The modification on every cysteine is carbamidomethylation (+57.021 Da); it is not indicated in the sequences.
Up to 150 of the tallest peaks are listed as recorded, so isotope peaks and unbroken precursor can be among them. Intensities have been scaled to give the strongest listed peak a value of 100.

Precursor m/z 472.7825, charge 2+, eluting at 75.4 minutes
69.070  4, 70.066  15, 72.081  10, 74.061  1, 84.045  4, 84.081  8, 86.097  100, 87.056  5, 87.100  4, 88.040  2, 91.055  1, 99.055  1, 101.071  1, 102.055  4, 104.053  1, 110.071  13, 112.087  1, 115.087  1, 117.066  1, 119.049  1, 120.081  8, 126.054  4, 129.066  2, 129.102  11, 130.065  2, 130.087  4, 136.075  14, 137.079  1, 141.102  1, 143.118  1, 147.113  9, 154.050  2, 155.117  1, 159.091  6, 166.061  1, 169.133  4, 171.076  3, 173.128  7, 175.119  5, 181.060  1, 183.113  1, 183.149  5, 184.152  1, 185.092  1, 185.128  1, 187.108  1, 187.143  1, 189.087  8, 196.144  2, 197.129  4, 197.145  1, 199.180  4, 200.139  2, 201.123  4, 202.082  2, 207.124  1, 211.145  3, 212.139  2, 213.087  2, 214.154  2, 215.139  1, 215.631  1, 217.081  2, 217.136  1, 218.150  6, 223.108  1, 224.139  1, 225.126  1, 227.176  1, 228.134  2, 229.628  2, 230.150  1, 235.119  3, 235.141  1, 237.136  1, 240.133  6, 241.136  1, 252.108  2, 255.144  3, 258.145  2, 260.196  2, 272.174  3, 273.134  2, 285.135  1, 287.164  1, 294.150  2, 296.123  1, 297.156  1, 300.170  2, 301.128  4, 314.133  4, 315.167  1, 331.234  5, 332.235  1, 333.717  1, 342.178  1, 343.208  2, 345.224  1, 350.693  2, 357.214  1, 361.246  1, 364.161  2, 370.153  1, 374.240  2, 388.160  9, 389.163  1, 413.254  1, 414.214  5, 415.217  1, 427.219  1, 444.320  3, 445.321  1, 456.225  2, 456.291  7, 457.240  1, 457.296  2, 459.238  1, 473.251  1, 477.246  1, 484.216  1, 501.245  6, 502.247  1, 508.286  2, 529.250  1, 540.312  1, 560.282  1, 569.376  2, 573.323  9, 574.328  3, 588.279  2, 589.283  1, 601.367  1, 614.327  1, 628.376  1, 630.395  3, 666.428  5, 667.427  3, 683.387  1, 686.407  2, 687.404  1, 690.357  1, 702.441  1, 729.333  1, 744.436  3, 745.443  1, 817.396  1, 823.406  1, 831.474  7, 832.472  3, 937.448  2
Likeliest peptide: ISNWLIAK
Assignment confidence: 0.99
Modified residues: none; Mass error: +1.4 ppm; Bond coverage: 7 of 7; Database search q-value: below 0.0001; Neutral mass: 943.550 Da
Annotated peaks:
84.081  K-NH3 immonium
86.097  L/I immonium
87.056  N immonium
87.100  L/I immonium isotope
129.102  y_1-H2O
130.087  y_1-NH3
147.113  y_1
159.091  W immonium
173.128  a_2
183.113  b_2-H2O
200.139  y_2-H2O
201.123  b_2
218.150  y_2
297.156  b_3-H2O
315.167  b_3
331.234  y_3
332.235  y_3 isotope
370.153  SNW-H2O internal
388.160  SNW internal
389.163  SNW internal isotope
413.254  WLI internal
414.214  NWL internal
415.217  NWL internal isotope
444.320  y_4
445.321  y_4 isotope
473.251  a_4
484.216  b_4-NH3
501.245  b_4
502.247  b_4 isotope
614.327  b_5
630.395  y_5
744.436  y_6
745.443  y_6 isotope
831.474  y_7
832.472  y_7 isotope

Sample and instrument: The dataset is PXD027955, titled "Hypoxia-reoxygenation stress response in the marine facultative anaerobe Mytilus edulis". Origin (species): Mytilus edulis. Sample conditions: material: digestive gland mitochondria; extract: phosphoprotein enrichment; treatment: normoxic control. Proteins were digested with trypsin. The measurements were made on Q Exactive.